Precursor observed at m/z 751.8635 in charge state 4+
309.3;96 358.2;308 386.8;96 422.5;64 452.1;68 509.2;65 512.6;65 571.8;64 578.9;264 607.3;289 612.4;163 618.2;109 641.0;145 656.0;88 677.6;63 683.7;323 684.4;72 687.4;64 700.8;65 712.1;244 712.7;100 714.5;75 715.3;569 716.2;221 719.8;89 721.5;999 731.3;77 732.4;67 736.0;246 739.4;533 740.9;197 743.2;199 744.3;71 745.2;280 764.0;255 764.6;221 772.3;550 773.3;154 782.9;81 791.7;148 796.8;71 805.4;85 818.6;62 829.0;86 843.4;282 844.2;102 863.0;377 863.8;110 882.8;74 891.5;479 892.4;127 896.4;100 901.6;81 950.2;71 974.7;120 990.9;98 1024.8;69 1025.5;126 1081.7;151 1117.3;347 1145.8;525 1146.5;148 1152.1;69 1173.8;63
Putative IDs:
* [TMT6plex]-QGPSGASGERGPP[Oxidation]GPM[Oxidation]GPP[Oxidation]GLAGPP[Oxidation]GESGR (low)
* [TMT6plex]-QGPSGASGERGPP[Oxidation]GP[Oxidation]MGPP[Oxidation]GLAGPP[Oxidation]GESGR (very low)
Observed mass: 3003.425 Da
Fragment annotation (top candidate):
309.3;96 [unknown] 358.2;308 [b1] 386.8;96 [y8^2] 422.5;64 [unknown] 452.1;68 [unknown] 509.2;65 [unknown] 512.6;65 [unknown] 571.8;64 [unknown] 578.9;264 [b10^2] 607.3;289 [b11^2] 612.4;163 [y13^2] 618.2;109 [y6] 641.0;145 [y14^2] 656.0;88 [b12^2] 677.6;63 [unknown] 683.7;323 [unknown] 684.4;72 [unknown] 687.4;64 [unknown] 700.8;65 [unknown] 712.1;244 [unknown] 712.7;100 [unknown] 714.5;75 [y15^2] 715.3;569 [y7] 716.2;221 [y7 13C] 719.8;89 [unknown] 721.5;999 [unknown] 731.3;77 [y23^3] 732.4;67 [unknown] 736.0;246 [unknown] 739.4;533 [unknown] 740.9;197 [b14^2] 743.2;199 [unknown] 744.3;71 [unknown] 745.2;280 [unknown] 764.0;255 [unknown] 764.6;221 [unknown] 772.3;550 [y8] 773.3;154 [y8 13C] 782.9;81 [unknown] 791.7;148 [y17^2] 796.8;71 [unknown] 805.4;85 [unknown] 818.6;62 [unknown] 829.0;86 [unknown] 843.4;282 [y9] 844.2;102 [y9 13C] 863.0;377 [b16^2] 863.8;110 [unknown] 882.8;74 [unknown] 891.5;479 [b17^2] 892.4;127 [unknown] 896.4;100 [y19^2] 901.6;81 [unknown] 950.2;71 [unknown] 974.7;120 [unknown] 990.9;98 [unknown] 1024.8;69 [b20^2] 1025.5;126 [unknown] 1081.7;151 [b21^2] 1117.3;347 [b22^2] 1145.8;525 [b23^2] 1146.5;148 [unknown] 1152.1;69 [unknown] 1173.8;63 [unknown]

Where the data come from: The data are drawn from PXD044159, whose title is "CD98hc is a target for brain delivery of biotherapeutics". The sample was sourced from Homo sapiens. Protease for the digest: trypsin. Precursors were fragmented using CID; instrument: Orbitrap Fusion. The fragment scans are low resolution (about ±0.5 m/z).